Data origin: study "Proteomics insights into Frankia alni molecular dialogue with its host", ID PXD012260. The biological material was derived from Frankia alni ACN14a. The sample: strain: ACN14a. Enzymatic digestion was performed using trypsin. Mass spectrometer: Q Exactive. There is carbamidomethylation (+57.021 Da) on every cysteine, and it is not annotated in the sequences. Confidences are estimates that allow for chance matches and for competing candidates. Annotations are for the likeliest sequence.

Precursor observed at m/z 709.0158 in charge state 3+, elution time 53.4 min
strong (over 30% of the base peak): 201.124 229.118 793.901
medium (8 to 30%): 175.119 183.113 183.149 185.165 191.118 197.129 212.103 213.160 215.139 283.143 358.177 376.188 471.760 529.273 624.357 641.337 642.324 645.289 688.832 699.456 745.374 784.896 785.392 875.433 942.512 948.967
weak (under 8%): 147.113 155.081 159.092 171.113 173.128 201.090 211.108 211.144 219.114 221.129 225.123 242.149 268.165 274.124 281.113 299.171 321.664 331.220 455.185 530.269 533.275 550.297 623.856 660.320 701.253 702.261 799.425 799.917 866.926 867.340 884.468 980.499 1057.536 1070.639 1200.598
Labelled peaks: y14^2 793.901, a2 201.124, b2 229.118, y12^2 688.832, y16^2 948.967, y1 175.119, y8^2 471.760, y15^2 875.433, y13^2 745.374, y9^2 529.273, internal PL-CO 183.149, y14-NH3^2 785.392, y8 942.512, b3 376.188, y5-NH3 641.337, y14-H2O^2 784.896, internal PLGFDD 645.289, b3-H2O 358.177, y2 331.220, internal PL 211.144, internal LG 171.113, y15-NH3^2 866.926, b2-H2O 211.108, internal PLG 268.165, y11^2 660.320, y9 1057.536
ID: EVFYPLGFDDNGLPTERR
Est. probability: 99%
PTMs: none
Formula: C96H141N25O30
Share of listed intensity explained: 63%
Bonds covered: 10 of 17
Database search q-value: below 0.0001
Protein: Valine--tRNA ligase (valS, Q0RP11)
Position in protein: 94-111
Organism: Frankia alni
Precursor neutral mass: 2124.026 Da
Residues the ladder does not order: E1-V2, F8-D9, N11-E16